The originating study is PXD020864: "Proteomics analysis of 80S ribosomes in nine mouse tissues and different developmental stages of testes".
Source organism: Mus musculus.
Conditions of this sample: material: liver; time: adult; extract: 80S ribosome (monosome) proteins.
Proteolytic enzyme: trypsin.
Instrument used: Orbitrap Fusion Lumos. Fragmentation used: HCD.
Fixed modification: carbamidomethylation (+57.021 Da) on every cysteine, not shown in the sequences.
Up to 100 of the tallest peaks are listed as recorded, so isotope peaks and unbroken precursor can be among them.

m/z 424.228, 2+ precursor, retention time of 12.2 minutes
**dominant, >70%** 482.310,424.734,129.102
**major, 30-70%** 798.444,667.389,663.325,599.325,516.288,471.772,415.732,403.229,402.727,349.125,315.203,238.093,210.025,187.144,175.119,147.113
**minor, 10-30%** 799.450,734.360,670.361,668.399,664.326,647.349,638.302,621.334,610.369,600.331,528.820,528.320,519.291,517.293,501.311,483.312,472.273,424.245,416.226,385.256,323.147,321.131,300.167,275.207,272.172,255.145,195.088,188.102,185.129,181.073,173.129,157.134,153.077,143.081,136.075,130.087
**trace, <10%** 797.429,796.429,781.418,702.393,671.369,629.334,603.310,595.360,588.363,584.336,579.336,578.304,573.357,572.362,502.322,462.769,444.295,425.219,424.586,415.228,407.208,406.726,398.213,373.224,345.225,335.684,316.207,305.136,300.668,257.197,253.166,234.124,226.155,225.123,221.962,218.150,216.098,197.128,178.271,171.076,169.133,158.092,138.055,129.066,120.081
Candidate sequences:
- LAM(+15.99)GNGLR | very likely
PTMs: oxidation on M3 | Molecular formula: C34H62N12O11S | Calculated monoisotopic mass: 846.4382 Da | Matched intensity: 17% | Bond coverage: 5 of 7 | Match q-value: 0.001 | Organism: Mus musculus | Observed mass: 846.441 Da
Fragment matches:
y1+ 175.119
y3+ 345.225
y5+ 516.288
y6+ 663.325
y7+ 734.360
b2+ 185.129
y1-NH3+ 158.092
y6-CH4SO+ 599.325
y7-CH4SO+ 670.361
a2+ 157.134
y5+ isotope 517.293
y6-CH4SO+ isotope 600.331
y6+ isotope 664.326
y7-CH4SO+ isotope 671.369